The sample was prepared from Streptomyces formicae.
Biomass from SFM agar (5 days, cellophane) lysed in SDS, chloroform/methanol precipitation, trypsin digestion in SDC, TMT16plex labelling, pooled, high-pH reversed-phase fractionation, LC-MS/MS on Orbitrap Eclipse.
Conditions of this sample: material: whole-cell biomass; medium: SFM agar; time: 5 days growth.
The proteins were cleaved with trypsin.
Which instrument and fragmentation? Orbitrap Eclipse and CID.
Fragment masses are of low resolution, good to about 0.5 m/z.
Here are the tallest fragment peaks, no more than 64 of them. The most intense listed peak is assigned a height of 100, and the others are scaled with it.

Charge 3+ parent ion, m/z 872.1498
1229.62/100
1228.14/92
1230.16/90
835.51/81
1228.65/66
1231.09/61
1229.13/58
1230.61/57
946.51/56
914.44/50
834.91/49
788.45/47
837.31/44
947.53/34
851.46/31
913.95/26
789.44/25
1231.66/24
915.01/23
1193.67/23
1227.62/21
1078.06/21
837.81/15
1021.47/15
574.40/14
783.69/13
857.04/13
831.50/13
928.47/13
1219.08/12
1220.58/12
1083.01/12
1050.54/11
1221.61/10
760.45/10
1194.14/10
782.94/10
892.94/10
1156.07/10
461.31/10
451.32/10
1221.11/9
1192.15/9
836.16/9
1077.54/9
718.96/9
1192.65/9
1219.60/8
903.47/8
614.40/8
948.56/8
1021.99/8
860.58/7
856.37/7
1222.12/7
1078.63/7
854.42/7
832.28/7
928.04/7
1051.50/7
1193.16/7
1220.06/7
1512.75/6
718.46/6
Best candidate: (tmtpro)-GVLWADGK(tmtpro)EFDSSYK(tmtpro)
Reliability: 0.99
Mods: a TMTpro tag on the N-terminus, a TMTpro tag on K8 and a TMTpro tag on K15
Formula: C102[13C]21H187N21[15N]6O34
Calculated mass: 2613.4260 Da
Bond coverage: 11 of 14
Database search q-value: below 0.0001
Source protein: peptidylprolyl isomerase (KY5_1441c, A0A291Q428)
Organism: Streptomyces formicae
Measured neutral mass: 2613.428 Da
Stretches of unproven order: G1-V2, G7-K8
Explained peaks:
946.51 → b6
914.44 → b11²⁺
834.91 → y9²⁺
788.45 → y4
947.53 → b6 M+1
789.44 → y4 M+1
1078.06 → y13²⁺
1021.47 → y12²⁺
574.40 → b3
831.50 → b5
1083.01 → b14²⁺
1050.54 → y6
760.45 → b4
782.94 → b9²⁺
892.94 → y10²⁺
461.31 → b2
451.32 → y1
903.47 → y5
614.40 → y2
856.37 → b10²⁺
928.04 → y11²⁺
1051.50 → y6 M+1
718.46 → b8²⁺